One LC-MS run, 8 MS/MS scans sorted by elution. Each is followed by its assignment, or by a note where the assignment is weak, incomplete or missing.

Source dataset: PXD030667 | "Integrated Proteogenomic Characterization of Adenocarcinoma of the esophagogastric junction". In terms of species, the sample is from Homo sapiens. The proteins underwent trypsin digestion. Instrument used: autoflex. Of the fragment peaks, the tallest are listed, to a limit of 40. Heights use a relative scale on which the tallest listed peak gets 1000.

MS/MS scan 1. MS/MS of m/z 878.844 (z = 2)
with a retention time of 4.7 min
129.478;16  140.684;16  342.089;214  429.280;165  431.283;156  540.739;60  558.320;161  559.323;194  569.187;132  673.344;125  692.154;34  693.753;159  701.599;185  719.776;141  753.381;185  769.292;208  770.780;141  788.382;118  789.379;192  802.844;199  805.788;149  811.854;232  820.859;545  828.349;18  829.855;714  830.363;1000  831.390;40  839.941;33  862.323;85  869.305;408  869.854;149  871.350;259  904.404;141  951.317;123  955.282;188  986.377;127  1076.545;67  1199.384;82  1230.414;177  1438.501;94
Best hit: EKNGS[+79.9663]EEDDDEKPGK
Match confidence: probable
Organism: Homo sapiens
Ions assigned:
830.363	p-H3PO4 2+ M+1
829.855	p-H3PO4 2+
871.350	b8-H3PO4
1230.414	b11-H3PO4
429.280	y4
558.320	y5
805.788	b14 2+
869.854	p-H2O 2+
986.377	b9-H3PO4
673.344	y6
951.317	b8-H2O
788.382	y7
1438.501	b12-H2O
1199.384	b10

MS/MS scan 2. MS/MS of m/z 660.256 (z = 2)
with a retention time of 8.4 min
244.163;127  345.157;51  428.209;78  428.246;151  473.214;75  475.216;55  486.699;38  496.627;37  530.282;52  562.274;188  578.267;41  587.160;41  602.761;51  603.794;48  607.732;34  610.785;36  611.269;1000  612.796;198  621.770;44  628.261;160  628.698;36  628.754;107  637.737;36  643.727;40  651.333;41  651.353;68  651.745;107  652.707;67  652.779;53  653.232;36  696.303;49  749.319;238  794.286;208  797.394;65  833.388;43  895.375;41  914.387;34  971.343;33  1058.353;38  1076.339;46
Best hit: KM[+15.9949]S[+79.9663]QPGS[+79.9663]PSPK
Match confidence: probable
Organism: Homo sapiens
Ions assigned:
611.269	p-H3PO4 2+
749.319	y7
794.286	b7-H3PO4
628.261	p-CH4SO 2+
428.246	y4
244.163	y2
651.745	p-NH3 2+
473.214	b4-H3PO4
651.353	y7-H3PO4
345.157	b3-H3PO4
1076.339	b9
1058.353	b9-H2O

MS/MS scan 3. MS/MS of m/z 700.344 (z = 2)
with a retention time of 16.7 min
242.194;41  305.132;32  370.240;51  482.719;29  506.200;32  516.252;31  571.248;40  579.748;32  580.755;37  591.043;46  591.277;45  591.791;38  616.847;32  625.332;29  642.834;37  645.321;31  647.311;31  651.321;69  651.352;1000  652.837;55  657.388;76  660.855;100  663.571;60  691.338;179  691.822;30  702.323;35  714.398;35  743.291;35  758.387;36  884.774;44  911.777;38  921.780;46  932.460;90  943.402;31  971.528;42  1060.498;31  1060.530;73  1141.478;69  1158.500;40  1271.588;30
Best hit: KIQSSLSSAS[+79.9663]PSK
Match confidence: possible
Other candidates: KIQSSLSSASPS[+79.9663]K - unlikely; KIQSSLSS[+79.9663]ASPSK - unlikely; KIQSSLS[+79.9663]SASPSK - unlikely
Positional isomers that this scan does not fully resolve.
Organism: Homo sapiens
Ions assigned, assuming the first:
651.352	p-H3PO4 2+
691.338	p-H2O 2+
932.460	y10-H3PO4
657.388	b6
1060.530	y11-H3PO4
1141.478	y11-NH3
370.240	b3
971.528	b10-H3PO4
571.248	y11-NH3 2+
1158.500	y11
758.387	y8-H3PO4
743.291	y7
579.748	y11 2+
645.321	y7-H3PO4
943.402	y9
691.822	p-NH3 2+
1271.588	y12

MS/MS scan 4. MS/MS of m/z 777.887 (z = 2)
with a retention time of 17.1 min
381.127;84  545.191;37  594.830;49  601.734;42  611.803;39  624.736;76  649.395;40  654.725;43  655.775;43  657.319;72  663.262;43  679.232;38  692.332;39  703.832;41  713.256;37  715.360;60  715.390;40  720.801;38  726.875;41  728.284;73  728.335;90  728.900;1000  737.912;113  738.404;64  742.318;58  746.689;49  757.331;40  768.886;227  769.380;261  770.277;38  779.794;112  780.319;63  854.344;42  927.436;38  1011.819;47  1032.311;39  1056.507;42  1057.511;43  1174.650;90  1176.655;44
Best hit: GRS[+79.9663]PPERPVPGTPK
Match confidence: possible
Ions assigned:
728.900	p-H3PO4 2+
769.380	p-NH3 2+
768.886	p-H2O 2+
1174.650	y11
381.127	b3
1057.511	b9 M+1
1056.507	b9

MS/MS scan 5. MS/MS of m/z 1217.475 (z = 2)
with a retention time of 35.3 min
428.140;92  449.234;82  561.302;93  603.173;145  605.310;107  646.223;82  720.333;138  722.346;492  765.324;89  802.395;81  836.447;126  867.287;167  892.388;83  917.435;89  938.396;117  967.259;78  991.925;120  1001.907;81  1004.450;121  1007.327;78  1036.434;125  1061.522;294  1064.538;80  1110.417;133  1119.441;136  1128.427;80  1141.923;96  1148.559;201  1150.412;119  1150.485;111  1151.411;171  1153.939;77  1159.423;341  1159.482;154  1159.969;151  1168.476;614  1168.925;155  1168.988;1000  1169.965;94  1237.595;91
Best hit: TYS[+79.9663]EC[+57.0215]EDGTYSPEISWHHR
Match confidence: likely
Other candidates: T[+79.9663]YSEC[+57.0215]EDGTYSPEISWHHR - unlikely; TYSEC[+57.0215]EDGT[+79.9663]YSPEISWHHR - unlikely
Positional isomers that this scan does not fully resolve.
Organism: Homo sapiens
Ions assigned, assuming the first:
1168.988	p-H3PO4 2+ M+1
1168.476	p-H3PO4 2+
722.346	y5
1061.522	y8
1148.559	y9
867.287	b7-H3PO4
1036.434	y17-H3PO4 2+
449.234	y3
1001.907	y16 2+

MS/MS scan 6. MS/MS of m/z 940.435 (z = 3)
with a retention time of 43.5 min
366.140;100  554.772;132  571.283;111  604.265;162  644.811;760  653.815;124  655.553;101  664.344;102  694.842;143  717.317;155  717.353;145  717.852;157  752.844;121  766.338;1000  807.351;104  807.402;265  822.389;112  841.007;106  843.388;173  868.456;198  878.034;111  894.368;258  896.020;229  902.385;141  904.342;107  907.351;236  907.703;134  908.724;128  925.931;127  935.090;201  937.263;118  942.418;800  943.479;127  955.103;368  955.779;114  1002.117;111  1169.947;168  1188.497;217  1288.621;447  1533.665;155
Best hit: RSLPDSAS[+79.9663]PAGSPEVPGPC[+57.0215]SSSAGLDLK
Match confidence: unlikely
Other candidates: RS[+79.9663]LPDSASPAGSPEVPGPC[+57.0215]SSSAGLDLK - unlikely; RSLPDS[+79.9663]ASPAGSPEVPGPC[+57.0215]SSSAGLDLK - unlikely
Positional isomers that this scan does not fully resolve.
Ions assigned, assuming the first:
766.338	b15 2+
644.811	y13 2+
1288.621	y13
807.402	y16 2+
894.368	b8
1188.497	b12-H2O
843.388	b17 2+
717.852	b15-H3PO4 2+ M+1
717.353	b15-H3PO4 2+
554.772	b12-H3PO4 2+

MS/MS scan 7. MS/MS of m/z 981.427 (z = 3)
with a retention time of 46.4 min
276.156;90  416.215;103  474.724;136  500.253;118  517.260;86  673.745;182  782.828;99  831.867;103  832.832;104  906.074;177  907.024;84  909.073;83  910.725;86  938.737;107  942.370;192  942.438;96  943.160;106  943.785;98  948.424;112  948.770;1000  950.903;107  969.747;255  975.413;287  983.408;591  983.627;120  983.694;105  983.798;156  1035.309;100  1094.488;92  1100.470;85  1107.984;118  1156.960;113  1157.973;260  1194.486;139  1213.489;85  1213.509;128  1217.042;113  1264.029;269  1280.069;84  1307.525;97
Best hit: AGSISTLDSLDFARY[+79.9663]SDDGNRETDEK
Match confidence: possible
Other candidates: AGSISTLDSLDFARYS[+79.9663]DDGNRETDEK - unlikely; AGSISTLDS[+79.9663]LDFARYSDDGNRETDEK - unlikely
Positional isomers that this scan does not fully resolve.
Organism: Homo sapiens
Ions assigned, assuming the first:
948.770	p-H3PO4 3+
975.413	p-H2O 3+
1264.029	y21 2+
474.724	y8 2+
1213.509	y20 2+
1217.042	b22-H2O 2+
1156.960	y19 2+
948.424	y8
938.737	y24 3+
832.832	y13 2+
416.215	b5
1307.525	y22 2+
276.156	y2
517.260	b6

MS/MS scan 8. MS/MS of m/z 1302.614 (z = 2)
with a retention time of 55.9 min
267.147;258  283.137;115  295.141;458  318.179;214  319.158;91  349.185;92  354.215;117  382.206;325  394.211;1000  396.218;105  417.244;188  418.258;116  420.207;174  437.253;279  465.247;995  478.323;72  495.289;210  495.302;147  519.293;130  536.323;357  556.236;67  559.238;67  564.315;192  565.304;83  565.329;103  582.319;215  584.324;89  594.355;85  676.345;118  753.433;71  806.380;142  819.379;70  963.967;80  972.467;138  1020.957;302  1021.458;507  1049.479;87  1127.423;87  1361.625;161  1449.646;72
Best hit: FFVAVPGQVISPQSSSS[+79.9663]GTDLTGDK
Match confidence: unlikely
Other candidates: FFVAVPGQVISPQSS[+79.9663]SSGTDLTGDK - unlikely; FFVAVPGQVISPQSSS[+79.9663]SGTDLTGDK - unlikely; FFVAVPGQVISPQS[+79.9663]SSSGTDLTGDK - unlikely
Positional isomers that this scan does not fully resolve.
Organism: Homo sapiens
Ions assigned, assuming the first:
394.211	b3
465.247	b4
1021.458	y20 2+ M+1
295.141	b2
536.323	a5
382.206	internal-VPGQ
1020.957	y20 2+
437.253	a4
267.147	a2
582.319	internal-PGQVIS
318.179	internal-FVA
495.289	internal-PGQVI
564.315	b5
420.207	y4
1361.625	y14-H3PO4
806.380	y8
283.137	internal-PGQ
319.158	y3
1049.479	y11-H3PO4